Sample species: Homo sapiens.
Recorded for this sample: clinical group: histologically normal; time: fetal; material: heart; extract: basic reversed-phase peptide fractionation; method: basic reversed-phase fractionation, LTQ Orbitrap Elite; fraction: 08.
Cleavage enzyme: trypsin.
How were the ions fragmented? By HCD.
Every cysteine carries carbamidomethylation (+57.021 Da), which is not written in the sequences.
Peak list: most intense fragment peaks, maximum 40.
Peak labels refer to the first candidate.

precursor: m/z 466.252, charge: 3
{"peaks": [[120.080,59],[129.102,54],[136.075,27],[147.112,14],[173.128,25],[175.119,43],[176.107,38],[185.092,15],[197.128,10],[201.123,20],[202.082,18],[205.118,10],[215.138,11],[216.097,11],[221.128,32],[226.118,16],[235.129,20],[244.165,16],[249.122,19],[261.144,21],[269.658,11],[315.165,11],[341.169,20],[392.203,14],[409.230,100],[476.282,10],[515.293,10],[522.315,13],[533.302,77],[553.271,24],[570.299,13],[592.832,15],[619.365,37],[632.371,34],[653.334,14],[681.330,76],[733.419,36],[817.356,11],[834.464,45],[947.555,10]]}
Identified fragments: y1 = 147.11, y4 = 476.28, y5 = 533.30, y6 = 632.37, y7 = 733.42, y8 = 834.46, y9 = 947.56, b2 = 249.12, y1-H2O = 129.10, y5-H2O = 515.29, a2 = 221.13, internal-SL-CO = 173.13, internal-LT-H2O = 197.13, internal-SL = 201.12, internal-NS = 202.08, internal-LT = 215.14, internal-TN = 216.10, internal-NSL = 315.17, immonium F = 120.08
ID: FTNSLTTVGSNKK
Est. probability: 99%
Not ruled out: none
Modifications: none
Formula: C60H101N17O21
Theoretical neutral mass: 1395.7358 Da
Source protein: Protein NOXP20 (FAM114A1, Q8IWE2)
Location: 504-516
Species: Homo sapiens
Residues the ladder does not order: F1-T2, N3-S4, S10-K12